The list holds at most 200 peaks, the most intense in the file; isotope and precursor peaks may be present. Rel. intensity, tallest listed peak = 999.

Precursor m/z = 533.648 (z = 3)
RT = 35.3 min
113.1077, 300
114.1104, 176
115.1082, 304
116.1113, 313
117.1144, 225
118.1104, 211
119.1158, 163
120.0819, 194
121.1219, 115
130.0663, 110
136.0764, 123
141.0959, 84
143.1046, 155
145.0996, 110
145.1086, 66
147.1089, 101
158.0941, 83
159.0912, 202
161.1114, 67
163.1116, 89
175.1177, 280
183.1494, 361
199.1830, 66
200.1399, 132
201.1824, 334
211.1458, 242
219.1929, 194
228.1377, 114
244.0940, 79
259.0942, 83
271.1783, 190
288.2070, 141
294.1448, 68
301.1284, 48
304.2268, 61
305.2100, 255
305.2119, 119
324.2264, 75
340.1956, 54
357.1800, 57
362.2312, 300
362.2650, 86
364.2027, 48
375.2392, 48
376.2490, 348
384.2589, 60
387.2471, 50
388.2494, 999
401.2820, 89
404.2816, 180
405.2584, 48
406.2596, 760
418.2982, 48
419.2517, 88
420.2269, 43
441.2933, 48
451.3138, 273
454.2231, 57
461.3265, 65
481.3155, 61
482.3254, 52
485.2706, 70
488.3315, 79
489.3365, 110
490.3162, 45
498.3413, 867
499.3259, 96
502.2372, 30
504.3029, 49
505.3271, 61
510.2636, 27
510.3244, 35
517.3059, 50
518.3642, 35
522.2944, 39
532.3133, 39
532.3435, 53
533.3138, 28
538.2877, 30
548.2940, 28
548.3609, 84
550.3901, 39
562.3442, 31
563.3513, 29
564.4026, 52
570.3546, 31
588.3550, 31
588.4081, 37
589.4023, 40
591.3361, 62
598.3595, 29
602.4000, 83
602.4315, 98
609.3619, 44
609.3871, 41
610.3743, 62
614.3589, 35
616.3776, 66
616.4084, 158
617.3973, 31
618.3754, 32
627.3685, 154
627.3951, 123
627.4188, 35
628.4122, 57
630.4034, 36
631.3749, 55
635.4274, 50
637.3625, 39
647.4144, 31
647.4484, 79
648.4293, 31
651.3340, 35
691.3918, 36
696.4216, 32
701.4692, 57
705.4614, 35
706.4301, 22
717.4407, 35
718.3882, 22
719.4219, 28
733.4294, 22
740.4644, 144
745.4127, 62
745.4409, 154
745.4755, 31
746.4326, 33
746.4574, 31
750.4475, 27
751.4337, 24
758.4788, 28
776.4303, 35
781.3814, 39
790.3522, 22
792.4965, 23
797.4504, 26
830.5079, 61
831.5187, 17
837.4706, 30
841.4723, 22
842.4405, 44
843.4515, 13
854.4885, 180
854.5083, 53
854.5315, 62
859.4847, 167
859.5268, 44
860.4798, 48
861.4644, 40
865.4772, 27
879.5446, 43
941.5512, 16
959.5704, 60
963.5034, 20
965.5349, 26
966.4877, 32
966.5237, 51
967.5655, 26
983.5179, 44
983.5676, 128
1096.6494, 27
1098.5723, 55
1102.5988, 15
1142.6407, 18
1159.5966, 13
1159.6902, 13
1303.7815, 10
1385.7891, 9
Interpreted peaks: y4 at 498.3413, b1 at 406.2596, reporter ion at 116.1113, reporter ion at 115.1082, y6-NH3²⁺ at 362.2312, reporter ion at 113.1077, y1 at 175.1177, reporter ion at 117.1144, reporter ion at 118.1104, y2-NH3 at 271.1783, reporter ion at 114.1104, b5 at 859.4847, reporter ion at 119.1158, b3 at 616.4084, b4 at 745.4409, y6 at 740.4644, y2 at 288.2070, y8 at 983.5676, y5 at 627.3951, cleaved tag at 305.2119, reporter ion at 121.1219, y3 at 401.2820, y7-NH3²⁺ at 419.2517, y1-NH3 at 158.0941, internal-PIL at 324.2264, y4-NH3 at 481.3155, y3-NH3 at 384.2589, internal-LEN at 357.1800, y7 at 854.5083, y8-NH3 at 966.5237, b5-NH3 at 842.4405, y5-H2O at 609.3619, a3 at 588.4081, a4 at 717.4407, y10-H2O²⁺ at 588.3550, y7-NH3 at 837.4706, y9 at 1096.6494, y8-H2O at 965.5349, b5-H2O at 841.4723, b5-NH3 M+1 at 843.4515
Potential peptides:
- [iTRAQ8plex]-TPLENLEPILR [very strong]
Mods: an iTRAQ 8-plex tag on the N-terminus | Chemical formula: C65[13C]7H123N18[15N]O21 | Precursor neutral mass: 1597.922 Da | Order taken from the database: none

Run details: The material is from Arachis hypogaea. Sample details: run type: fraction series; material: shell; extract: high-pH reversed-phase peptide fraction; itraq channels: mixed treatment conditions. Cleaved with trypsin. These spectra were measured on TripleTOF 5600.